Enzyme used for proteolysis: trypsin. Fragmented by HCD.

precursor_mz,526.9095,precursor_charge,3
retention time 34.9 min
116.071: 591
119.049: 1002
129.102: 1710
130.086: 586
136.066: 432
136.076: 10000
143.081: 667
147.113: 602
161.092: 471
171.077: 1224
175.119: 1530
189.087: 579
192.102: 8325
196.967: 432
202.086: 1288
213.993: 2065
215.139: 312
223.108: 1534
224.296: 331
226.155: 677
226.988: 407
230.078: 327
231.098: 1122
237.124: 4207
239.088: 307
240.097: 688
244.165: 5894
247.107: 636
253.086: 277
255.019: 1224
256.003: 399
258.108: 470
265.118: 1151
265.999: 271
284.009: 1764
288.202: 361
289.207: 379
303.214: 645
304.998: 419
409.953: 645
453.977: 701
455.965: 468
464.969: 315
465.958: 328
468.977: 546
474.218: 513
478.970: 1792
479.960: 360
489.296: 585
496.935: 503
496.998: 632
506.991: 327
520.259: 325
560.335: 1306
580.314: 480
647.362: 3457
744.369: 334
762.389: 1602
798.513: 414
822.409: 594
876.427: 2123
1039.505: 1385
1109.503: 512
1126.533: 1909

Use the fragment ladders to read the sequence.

Precursor m/z 526.9095 at 3+ works out to 1577.707 Da neutral mass.

y ladder, starting at 19.018 for water plus a proton, read from the C-terminus:
y1 147.113: +128.095 = K
y2 303.214: +156.101 = R
y3 489.296: +186.082 = W
y4 560.335: +71.039 = A
y5 647.362: +87.027 = S
y6 762.389: +115.027 = D
y7 876.427: +114.038 = N
y8 1039.505: +163.078 = Y
y9 1126.533: +87.028 = S
End of the y ladder to MH+: 452.18 = a gap of unknown composition

That gives <gap 452.18>SYNDSAWRK; these steps do not settle the rest.

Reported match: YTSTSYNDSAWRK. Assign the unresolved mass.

452.18 = YTST (calculated 452.191)
Peptide mass: 1577.711 Da (calculated).

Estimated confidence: near certain, 99%
Annotated peaks: 129.102 (y1-H2O), 130.086 (y1-NH3), 136.076 (imm Y), 147.113 (y1), 161.092 (int TS-CO), 171.077 (int TS-H2O), 189.087 (int TS), 230.078 (int ND), 237.124 (a2), 247.107 (b2-H2O), 265.118 (b2), 303.214 (y2), 489.296 (y3), 520.259 (y8 2+), 560.335 (y4), 647.362 (y5), 744.369 (y6-H2O), 762.389 (y6), 876.427 (y7), 1039.505 (y8), 1109.503 (y9-NH3), 1126.533 (y9)